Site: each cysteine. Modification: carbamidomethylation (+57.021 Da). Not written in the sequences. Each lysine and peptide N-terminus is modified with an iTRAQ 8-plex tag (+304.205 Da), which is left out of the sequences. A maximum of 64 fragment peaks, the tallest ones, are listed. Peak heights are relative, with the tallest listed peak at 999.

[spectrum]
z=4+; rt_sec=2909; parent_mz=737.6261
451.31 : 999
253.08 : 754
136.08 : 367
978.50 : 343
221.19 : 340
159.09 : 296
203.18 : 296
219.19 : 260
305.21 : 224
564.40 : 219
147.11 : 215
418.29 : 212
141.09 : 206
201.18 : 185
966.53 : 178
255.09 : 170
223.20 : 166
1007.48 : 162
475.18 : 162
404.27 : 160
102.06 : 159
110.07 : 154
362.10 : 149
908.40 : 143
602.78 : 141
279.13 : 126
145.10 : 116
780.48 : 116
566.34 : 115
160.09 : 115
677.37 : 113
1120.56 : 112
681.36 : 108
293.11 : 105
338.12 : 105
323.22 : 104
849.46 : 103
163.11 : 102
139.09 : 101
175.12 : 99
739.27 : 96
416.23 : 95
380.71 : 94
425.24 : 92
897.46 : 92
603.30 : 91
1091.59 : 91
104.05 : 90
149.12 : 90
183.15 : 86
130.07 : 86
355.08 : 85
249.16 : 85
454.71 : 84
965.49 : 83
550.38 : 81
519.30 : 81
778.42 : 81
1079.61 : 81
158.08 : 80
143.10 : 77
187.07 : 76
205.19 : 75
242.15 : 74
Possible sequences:
1) VDSATAEINMDCSAVLGESELK	0.99
Mods: only the fixed ones; Molecular formula: C109[13C]14H207N31[15N]2O45S2; Mass error: -0.8 ppm; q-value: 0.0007; Source protein: Oplophorus-luciferin 2-monooxygenase non-catalytic subunit (C7M84_006062, A0A423TG08); Protein's organism: Penaeus vannamei; Specificity: one end was not made by the enzyme
What each peak is: 102.06 is imm E | 104.05 is imm M | 305.21 is cleaved tag | 404.27 is b1 | 451.31 is y1 | 519.30 is b2 | 564.40 is y2 | 677.37 is b4 | 778.42 is b5 | 780.48 is y4 | 849.46 is b6 | 966.53 is y6 | 978.50 is b7 | 1079.61 is y7 | 1091.59 is b8

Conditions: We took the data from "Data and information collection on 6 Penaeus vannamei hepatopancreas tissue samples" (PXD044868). Material from Penaeus vannamei was analysed. The protein sample was treated with trypsin for digestion. Mass spectrometer used: Q Exactive HF.